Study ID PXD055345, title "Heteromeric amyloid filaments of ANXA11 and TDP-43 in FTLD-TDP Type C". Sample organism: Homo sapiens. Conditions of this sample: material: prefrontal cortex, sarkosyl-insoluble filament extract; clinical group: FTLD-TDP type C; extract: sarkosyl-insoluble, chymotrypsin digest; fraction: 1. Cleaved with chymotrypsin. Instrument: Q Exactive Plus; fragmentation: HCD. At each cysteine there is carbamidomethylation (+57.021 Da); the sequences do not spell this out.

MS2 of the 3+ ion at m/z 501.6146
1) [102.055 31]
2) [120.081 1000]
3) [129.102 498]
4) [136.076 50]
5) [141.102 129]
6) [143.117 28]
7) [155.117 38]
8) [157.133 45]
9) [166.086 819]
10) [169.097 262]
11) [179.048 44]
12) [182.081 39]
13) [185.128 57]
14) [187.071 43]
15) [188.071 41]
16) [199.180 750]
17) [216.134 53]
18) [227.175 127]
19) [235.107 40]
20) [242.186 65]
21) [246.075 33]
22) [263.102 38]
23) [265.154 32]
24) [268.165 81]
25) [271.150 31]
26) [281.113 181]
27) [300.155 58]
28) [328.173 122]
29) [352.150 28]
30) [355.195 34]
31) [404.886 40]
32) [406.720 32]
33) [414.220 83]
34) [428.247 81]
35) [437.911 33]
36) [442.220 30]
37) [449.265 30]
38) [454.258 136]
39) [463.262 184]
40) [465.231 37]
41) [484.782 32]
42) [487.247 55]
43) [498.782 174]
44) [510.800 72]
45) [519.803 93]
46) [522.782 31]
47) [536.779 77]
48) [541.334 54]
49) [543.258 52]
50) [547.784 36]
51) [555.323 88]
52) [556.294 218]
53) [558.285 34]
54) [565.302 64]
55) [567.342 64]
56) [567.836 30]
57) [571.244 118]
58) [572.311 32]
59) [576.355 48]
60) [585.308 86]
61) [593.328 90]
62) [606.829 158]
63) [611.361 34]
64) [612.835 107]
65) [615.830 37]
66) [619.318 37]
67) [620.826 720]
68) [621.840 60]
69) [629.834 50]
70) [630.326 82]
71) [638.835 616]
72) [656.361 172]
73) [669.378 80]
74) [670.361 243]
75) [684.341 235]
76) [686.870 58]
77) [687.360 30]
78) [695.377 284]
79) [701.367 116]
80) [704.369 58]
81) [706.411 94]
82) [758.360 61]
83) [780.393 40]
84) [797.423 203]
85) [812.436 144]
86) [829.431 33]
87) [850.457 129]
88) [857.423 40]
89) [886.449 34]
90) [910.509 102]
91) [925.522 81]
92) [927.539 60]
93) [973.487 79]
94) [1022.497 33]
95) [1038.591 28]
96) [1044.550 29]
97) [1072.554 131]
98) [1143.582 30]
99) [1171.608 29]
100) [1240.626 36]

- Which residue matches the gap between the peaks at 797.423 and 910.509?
  The gap is 113.086, which matches leucine or isoleucine (L/I), residue mass 113.084.

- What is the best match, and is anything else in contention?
  LINRNGELKLADF [99%]

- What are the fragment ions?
  imm. E (102.055) | imm. F (120.081) | internal LA-CO (157.133) | y1 (166.086) | internal LA (185.128) | internal GE (187.071) | a2 (199.180) | b2 (227.175) | internal LK (242.186) | y2-H2O (263.102) | internal NR (271.150) | y2 (281.113) | internal GEL (300.155) | internal RNG (328.173) | y3 (352.150) | internal GELK (428.247) | y4 (465.231) | b9-H2O++ (510.800) | b9++ (519.803) | b10-H2O++ (567.342) | b10-NH3++ (567.836) | y5 (593.328) | b5 (611.361) | y11-H2O++ (629.834) | y11-NH3++ (630.326) | y11++ (638.835) | b12++ (669.378) | y12-NH3++ (686.870) | y12++ (695.377) | y6 (706.411) | b7-NH3 (780.393) | b7 (797.423) | b8 (910.509)